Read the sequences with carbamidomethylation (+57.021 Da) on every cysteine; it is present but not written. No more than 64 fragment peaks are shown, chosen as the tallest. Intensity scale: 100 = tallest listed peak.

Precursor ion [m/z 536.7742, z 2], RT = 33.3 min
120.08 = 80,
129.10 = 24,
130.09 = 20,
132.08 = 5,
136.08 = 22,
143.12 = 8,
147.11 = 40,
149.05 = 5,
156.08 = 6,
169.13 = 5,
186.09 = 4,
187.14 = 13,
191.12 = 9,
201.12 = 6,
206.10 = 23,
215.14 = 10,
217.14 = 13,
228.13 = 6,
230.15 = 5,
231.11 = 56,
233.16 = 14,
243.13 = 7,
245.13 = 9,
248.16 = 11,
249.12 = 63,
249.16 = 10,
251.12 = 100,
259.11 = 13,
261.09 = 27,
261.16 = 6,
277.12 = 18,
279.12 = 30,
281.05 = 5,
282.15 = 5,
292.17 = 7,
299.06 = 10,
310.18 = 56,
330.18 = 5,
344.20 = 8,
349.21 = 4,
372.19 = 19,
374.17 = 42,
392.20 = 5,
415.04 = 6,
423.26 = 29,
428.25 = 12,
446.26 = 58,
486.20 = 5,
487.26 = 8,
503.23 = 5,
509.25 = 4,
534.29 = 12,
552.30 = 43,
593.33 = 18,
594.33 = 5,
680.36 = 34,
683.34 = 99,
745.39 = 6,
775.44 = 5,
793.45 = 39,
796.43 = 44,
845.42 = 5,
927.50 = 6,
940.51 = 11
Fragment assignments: 147.11 [y1], 310.18 [y2], 423.26 [y3], 552.30 [y4], 683.34 [y5], 796.43 [y6], 277.12 [b2], 129.10 [y1-H2O], 130.09 [y1-NH3], 292.17 [y2-H2O], 534.29 [y4-H2O], 259.11 [b2-H2O], 372.19 [b3-H2O], 503.23 [b4-H2O], 249.12 [a2], 215.14 [EL-CO internal], 217.14 [IM-CO internal], 233.16 [FI-CO internal], 243.13 [EL internal], 245.13 [IM internal], 261.09 [ME internal], 261.16 [FI internal], 374.17 [IME internal], 487.26 [IMEL internal], 120.08 [imm(F)], 136.08 [imm(Y)]
Plausible peptides:
  EFIMELYK (very high, 99%)
Molecular formula: C51H77N9O14S
Precursor error: +2.6 ppm
Matched intensity: 57%
Bonds covered: 6 of 7
Precursor neutral mass: 1071.534 Da
Probable second peptide in the scan: MFLSFPTTK, charge 2, m/z 536.28; its peaks: 248.16 [y2], 279.12 [b2], 349.21 [y3], 392.20 [b3], 446.26 [y4], 593.33 [y5], 680.36 [y6], 793.45 [y7], 940.51 [y8]

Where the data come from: Conditions of this sample: organism: Plasmodium falciparum; strain: NF54; extract: streptavidin pull-down of biotinylated proteins; method: nanoLC-MS/MS Orbitrap Exploris 480 DDA positive mode. Enzymatic digestion was performed using trypsin. For these spectra the fragmentation method was HCD.